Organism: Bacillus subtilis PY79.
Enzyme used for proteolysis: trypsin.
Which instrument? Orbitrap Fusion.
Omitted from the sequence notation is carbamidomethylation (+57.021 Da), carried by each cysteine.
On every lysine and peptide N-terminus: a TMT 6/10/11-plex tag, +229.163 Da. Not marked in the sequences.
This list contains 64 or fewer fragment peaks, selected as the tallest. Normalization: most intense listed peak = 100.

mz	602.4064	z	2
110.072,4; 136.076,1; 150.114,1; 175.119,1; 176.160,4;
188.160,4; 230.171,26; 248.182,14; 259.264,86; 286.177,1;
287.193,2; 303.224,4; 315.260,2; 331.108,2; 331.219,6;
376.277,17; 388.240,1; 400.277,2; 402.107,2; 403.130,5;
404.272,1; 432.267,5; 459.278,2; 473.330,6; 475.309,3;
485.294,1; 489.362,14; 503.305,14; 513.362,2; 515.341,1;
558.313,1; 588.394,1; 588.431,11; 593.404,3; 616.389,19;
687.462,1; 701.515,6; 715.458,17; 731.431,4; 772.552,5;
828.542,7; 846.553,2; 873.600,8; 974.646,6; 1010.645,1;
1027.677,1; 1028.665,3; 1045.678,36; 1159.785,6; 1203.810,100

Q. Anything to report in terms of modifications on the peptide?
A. None to report.

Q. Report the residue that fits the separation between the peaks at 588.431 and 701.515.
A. With a residue mass of 113.084, leucine or isoleucine (L/I) matches the gap of 113.084.

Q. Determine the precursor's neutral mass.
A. 1202.798 Da, obtained as 2 × (m/z − 1.00728).

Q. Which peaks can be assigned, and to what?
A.
| m/z | ion |
|---|---|
| 376.277 | y1 +K |
| 489.362 | y2 +L |
| 588.431 | y3 +V |
| 701.515 | y4 +I |
| 772.552 | y5 +A |
| 873.600 | y6 +T |
| 331.219 | b1 +T |
| 432.267 | b2 +T |
| 503.305 | b3 +A |
| 616.389 | b4 +I |
| 715.458 | b5 +V |
| 828.542 | b6 +L |
| 485.294 | b3-H2O |
| 303.224 | a1 |
| 404.272 | a2 |
| 475.309 | a3 |
| 588.394 | a4 |
| 687.462 | a5 |
| 593.404 | prec-H2O 2+ |
| 1203.810 | prec |
| 286.177 | internal TAI |
| 230.171 | whole tag |

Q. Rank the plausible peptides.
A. TTAIVLK
Confidence: secure, 99%